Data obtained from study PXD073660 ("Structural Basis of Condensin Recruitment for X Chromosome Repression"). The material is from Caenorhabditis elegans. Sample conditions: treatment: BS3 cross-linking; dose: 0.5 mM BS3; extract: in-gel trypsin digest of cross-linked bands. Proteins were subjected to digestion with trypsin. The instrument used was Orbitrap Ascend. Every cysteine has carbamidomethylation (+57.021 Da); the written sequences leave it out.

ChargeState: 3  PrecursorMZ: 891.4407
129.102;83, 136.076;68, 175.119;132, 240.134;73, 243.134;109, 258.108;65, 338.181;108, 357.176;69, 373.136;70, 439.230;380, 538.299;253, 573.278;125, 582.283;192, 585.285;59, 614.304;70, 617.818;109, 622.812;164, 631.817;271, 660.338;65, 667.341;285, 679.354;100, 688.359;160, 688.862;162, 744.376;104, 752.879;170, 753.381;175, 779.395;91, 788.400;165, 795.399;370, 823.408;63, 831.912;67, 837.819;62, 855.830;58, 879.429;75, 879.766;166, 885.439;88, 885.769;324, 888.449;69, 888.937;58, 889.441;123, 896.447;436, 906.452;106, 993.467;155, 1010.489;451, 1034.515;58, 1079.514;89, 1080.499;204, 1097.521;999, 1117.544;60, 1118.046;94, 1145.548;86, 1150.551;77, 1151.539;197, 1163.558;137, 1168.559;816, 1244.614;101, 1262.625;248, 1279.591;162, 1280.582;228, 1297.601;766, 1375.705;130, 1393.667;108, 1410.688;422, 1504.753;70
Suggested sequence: [Acetyl]-SKKYELDQEVIEASNTQEVTYR, probability 0.70; SK[Acetyl]KYELDQEVIEASNTQEVTYR, probability 0.10
Too few site-determining ions to place the modification firmly.
Protein: Chromosome condensation protein dpy-27 (dpy-27, P48996)
Protein positions: 583-604
Fragment annotation (best match):
136.076: immonium Y
175.119: y1
240.134: b2-H2O
243.134: internal EL
258.108: internal QE
338.181: y2
357.176: internal LDQ
373.136: internal DQE
439.230: y3
538.299: y4
573.278: b9-H2O++
582.283: b9++
622.812: b10-H2O++
631.817: b10++
660.338: b5-H2O
667.341: y5
679.354: b11-H2O++
688.359: b11++
688.862: b11++ isotope
752.879: b12++
753.381: b12++ isotope
779.395: b13-H2O++
788.400: b13++
795.399: y6
823.408: b14-NH3++
831.912: b14++
885.439: precursor-H2O+++
885.769: precursor-NH3+++
888.449: b7-H2O
888.937: b15++
896.447: y7
906.452: b7
993.467: y8-NH3
1010.489: y8
1034.515: b8
1079.514: y9-H2O
1080.499: y9-NH3
1097.521: y9
1117.544: b19++
1118.046: b19++ isotope
1145.548: b9-H2O
1150.551: y10-H2O
1151.539: y10-NH3
1163.558: b9
1168.559: y10
1244.614: b10-H2O
1262.625: b10
1279.591: y11-H2O
1280.582: y11-NH3
1297.601: y11
1375.705: b11
1393.667: y12-NH3
1410.688: y12
1504.753: b12